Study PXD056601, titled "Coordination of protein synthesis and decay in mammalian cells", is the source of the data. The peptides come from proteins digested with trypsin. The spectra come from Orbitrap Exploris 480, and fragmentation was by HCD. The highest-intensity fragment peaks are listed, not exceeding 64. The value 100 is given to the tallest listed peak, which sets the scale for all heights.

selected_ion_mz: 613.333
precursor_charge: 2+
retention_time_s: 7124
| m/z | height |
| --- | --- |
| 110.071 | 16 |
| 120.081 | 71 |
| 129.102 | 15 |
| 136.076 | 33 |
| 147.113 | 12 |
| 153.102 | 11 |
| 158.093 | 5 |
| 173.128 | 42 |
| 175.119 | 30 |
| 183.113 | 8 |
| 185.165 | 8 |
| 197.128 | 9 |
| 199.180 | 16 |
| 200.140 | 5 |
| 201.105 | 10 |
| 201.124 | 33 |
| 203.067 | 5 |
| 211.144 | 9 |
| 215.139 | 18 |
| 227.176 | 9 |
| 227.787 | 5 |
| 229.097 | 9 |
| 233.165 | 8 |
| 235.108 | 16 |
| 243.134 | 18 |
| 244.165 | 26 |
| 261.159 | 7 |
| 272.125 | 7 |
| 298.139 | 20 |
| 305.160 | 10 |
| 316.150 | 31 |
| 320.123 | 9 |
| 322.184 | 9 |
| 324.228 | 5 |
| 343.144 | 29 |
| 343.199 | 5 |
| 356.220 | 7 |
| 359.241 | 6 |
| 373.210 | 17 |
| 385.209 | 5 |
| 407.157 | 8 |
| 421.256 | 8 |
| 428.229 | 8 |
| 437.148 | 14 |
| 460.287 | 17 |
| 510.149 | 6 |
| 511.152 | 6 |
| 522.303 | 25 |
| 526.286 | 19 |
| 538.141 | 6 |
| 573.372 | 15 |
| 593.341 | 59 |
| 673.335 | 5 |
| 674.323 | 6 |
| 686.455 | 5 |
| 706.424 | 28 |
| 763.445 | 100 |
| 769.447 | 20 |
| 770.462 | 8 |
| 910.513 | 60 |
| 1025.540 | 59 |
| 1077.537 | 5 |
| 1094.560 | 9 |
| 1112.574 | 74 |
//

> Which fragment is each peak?
  120.081 imm. F
  158.093 y_1-NH3+
  173.128 a_2+
  175.119 y_1+
  183.113 b_2-H2O+
  201.124 b_2+
  203.067 internal SD
  298.139 b_3-H2O+
  305.160 y_2-NH3+
  316.150 b_3+
  320.123 internal DFG
  322.184 y_2+
  343.199 internal GLAT
  407.157 internal SDFG
  421.256 y_3+
  522.303 y_4+
  593.341 y_5+
  706.424 y_6+
  763.445 y_7+
  910.513 y_8+
  1025.540 y_9+
  1094.560 y_10-H2O+
  1112.574 y_10+

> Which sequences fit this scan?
{"ISDFGLATVFR": "99%"}

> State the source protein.
Serine/threonine-protein kinase Chk1 (Chek1, O35280), residues 146 to 156.

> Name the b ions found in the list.
b2 and b3.